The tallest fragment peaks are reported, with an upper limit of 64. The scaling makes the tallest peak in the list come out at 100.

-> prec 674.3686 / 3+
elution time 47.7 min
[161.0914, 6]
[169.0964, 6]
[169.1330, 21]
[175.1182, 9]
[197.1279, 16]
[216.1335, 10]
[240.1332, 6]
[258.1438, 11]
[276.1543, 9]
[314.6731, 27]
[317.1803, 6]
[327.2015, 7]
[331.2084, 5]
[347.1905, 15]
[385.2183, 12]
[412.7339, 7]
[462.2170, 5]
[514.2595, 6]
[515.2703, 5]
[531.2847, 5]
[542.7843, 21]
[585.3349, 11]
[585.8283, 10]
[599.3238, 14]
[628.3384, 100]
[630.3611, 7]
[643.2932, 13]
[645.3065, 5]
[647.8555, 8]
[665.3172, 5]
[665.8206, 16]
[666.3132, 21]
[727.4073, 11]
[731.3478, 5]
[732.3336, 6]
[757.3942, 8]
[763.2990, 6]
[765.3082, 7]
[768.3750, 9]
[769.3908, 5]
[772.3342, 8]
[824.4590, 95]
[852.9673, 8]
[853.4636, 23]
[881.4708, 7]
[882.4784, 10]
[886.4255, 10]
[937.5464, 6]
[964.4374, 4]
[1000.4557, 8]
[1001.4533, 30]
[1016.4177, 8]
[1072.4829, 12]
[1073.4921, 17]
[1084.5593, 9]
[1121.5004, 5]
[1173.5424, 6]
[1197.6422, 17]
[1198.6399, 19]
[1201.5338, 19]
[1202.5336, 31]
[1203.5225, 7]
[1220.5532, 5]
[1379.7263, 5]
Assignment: TSKPTKPAASDLPVPAEGVR - highly likely, 90%
Monoisotopic mass: 2020.0953 Da
Backbone bonds with an ion: 9 of 19
Residues the ladder does not order: T1-K3, P4-T5, K6-D11, A16-E17, G18-V19
Assigned peaks:
mz,ion
161.09,a2
169.10,int(PA)
169.13,int(PV-CO)
175.12,y1
197.13,int(PV)
216.13,int(SK)
240.13,int(PAA)
258.14,b5(2+)
314.67,y6(2+)
317.18,b3
327.20,int(KPT)
331.21,y3
412.73,y8(2+)
514.26,y5-NH3
531.28,y5
542.78,b11(2+)
599.32,b12(2+)
628.34,y6
647.86,b13(2+)
727.41,y7
824.46,y8
852.97,y17(2+)
937.55,y9
1084.56,b11
1197.64,b12
1198.64,b12+i
Probably co-isolated: RLDEELEDAEK [z=2] - y2 276.15, y3 347.19, b3 385.22, y4 462.22, b8 1000.46

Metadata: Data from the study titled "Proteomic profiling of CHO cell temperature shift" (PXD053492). This sample is of Cricetulus griseus origin. Experimental condition: strain: CHO-K1 (monoclonal antibody producing); material: cells; medium: SFM-II; treatment: temperature shift to 31 °C. Enzyme: trypsin. Acquisition details: instrument Orbitrap Eclipse, fragmentation HCD.